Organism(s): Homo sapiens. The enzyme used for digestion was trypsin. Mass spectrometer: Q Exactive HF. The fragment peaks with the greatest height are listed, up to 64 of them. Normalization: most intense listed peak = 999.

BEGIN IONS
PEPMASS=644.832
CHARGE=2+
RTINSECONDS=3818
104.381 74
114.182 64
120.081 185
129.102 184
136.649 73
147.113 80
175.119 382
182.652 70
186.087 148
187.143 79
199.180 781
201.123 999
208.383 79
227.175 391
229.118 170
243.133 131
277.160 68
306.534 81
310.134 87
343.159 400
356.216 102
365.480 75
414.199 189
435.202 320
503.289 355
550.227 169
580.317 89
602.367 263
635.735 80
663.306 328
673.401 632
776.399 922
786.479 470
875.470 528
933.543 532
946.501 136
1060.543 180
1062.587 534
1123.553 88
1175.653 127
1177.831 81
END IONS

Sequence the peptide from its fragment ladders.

The precursor at m/z 644.832 with charge 2+ has a neutral mass of 1287.649 Da.

For the y series, read from the C-terminus and start from water plus a proton (19.018):
y1 175.119: +156.101 = R
y3 435.202: +260.083 = a gap (could be E + M, in either order)
y4 550.227: +115.025 = D
y5 663.306: +113.079 = L/I
y6 776.399: +113.093 = L/I
y7 875.470: +99.071 = V
y8 946.501: +71.031 = A
y9 1060.543: +114.042 = N
Whole peptide (MH+) minus the last y ion: 228.11 = a gap (could be D + L/I, or E + V, in either order)

Reading the b ions from the N-terminus, with a proton (1.007) as the start:
b2 229.118: +228.111 = a gap (could be D + L/I, or E + V, or M + P, in either order)
b3 343.159: +114.041 = N
b4 414.199: +71.040 = A

From these steps alone: <228.111>NAVLLD<260.083>R. Leu and Ile weigh the same, so both are written L.

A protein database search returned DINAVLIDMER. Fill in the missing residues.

228.111: DI, 228.111 by calculation
260.083: ME, 260.083 by calculation
Calculated mass 1287.649 Da; observed 1287.649 Da.

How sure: 99%
Peak identities:
175.119  y1
186.087  int. NA
199.180  int. LI-CO
201.123  a2
227.175  int. LI
229.118  b2
343.159  b3
414.199  b4
435.202  y3
550.227  y4
663.306  y5
776.399  y6
875.470  y7
946.501  y8
1060.543  y9